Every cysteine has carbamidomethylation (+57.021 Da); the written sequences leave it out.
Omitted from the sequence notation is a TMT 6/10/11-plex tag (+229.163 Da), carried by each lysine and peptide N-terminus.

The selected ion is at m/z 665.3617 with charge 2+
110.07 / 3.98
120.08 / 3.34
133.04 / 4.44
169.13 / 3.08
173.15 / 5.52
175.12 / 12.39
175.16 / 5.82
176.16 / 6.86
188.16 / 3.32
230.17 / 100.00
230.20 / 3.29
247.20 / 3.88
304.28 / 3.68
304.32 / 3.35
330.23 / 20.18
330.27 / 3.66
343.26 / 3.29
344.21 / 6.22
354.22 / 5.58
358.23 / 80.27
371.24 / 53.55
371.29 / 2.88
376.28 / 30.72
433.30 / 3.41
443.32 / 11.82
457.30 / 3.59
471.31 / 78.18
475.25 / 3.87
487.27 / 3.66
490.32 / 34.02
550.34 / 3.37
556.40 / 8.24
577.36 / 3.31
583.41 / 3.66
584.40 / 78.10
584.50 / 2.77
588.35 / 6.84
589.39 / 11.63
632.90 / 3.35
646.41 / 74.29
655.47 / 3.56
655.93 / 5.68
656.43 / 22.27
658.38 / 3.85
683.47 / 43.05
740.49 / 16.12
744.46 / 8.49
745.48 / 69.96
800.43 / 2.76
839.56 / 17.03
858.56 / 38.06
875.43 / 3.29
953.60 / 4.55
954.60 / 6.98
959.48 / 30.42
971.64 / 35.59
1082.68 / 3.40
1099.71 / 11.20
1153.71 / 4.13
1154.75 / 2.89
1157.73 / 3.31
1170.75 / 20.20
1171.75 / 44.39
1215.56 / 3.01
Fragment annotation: 175.12 y1, 230.17 cleaved tag, 344.21 b1, 354.22 y3-NH3, 371.24 y3, 457.30 b2, 658.38 b4, 959.48 b6
Peptide call: NLNSWDPVR (0.90)
PTMs: only the fixed ones; Elemental formula: C56[13C]4H93N16[15N]O17; Monoisotopic mass: 1328.7040 Da; Bonds covered: 5 of 8; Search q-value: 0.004; Taxon: Rattus norvegicus; Measured neutral mass: 1328.709 Da
Another precursor seems to contribute: QLIVGVNK, charge 2, m/z 664.94; its peaks: 376.28 y1, 471.31 b2, 490.32 y2, 584.40 b3, 646.41 y4, 683.47 b4, 740.49 b5, 745.48 y5, 858.56 y6, 953.60 b7, 971.64 y7

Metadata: Origin (species): Rattus norvegicus. Sample conditions: material: adenohypophysis; multiplexed conditions: negative control and GnRH (gonadorelin) treated. The digestion used trypsin. Instrument = Q Exactive HF; fragmentation = HCD.